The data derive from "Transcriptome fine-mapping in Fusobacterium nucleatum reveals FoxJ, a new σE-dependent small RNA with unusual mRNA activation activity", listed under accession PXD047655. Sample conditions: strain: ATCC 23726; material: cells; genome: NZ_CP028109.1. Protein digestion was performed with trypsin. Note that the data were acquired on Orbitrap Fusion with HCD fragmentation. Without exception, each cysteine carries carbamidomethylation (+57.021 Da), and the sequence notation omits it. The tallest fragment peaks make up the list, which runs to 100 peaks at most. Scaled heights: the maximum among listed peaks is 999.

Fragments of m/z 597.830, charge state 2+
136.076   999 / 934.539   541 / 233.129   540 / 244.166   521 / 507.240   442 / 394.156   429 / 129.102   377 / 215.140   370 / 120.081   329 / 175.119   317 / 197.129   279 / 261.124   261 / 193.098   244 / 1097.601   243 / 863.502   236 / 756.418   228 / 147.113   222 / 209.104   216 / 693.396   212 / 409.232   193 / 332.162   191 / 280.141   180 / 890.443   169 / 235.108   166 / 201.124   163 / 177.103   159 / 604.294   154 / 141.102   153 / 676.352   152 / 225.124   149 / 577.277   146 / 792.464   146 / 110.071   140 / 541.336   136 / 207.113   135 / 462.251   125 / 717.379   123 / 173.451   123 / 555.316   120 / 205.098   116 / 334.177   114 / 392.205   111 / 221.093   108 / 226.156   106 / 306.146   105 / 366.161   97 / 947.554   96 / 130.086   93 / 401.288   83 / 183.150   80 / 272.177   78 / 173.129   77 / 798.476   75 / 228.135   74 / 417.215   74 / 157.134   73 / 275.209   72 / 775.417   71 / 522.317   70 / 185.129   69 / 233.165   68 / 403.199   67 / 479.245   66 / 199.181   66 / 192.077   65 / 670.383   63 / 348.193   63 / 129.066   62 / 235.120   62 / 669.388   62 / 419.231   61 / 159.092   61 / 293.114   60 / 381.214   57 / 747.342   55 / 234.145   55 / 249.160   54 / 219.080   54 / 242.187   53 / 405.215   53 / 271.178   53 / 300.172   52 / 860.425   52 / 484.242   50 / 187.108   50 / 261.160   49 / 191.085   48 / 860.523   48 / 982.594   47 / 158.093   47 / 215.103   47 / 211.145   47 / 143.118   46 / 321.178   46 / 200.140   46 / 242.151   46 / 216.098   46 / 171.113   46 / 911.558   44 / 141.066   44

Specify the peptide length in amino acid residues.
10 residues.

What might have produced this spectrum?
PYAAVYEIIR (99%)

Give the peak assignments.
- 136.076: imm Y
- 158.093: y1-NH3
- 175.119: y1
- 233.129: a2
- 242.151: AAV internal
- 261.124: b2
- 271.178: y2-NH3
- 306.146: YAA internal
- 332.162: b3
- 334.177: AVY internal
- 401.288: y3
- 403.199: b4
- 405.215: YAAV internal
- 693.396: y5
- 792.464: y6
- 863.502: y7
- 934.539: y8
- 1097.601: y9

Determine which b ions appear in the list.
b2, b3 and b4.

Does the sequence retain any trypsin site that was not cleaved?
The peptide contains none.

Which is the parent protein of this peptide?
Glutaconate CoA-transferase subunit A (gctA, D5RC25), residues 32 to 41.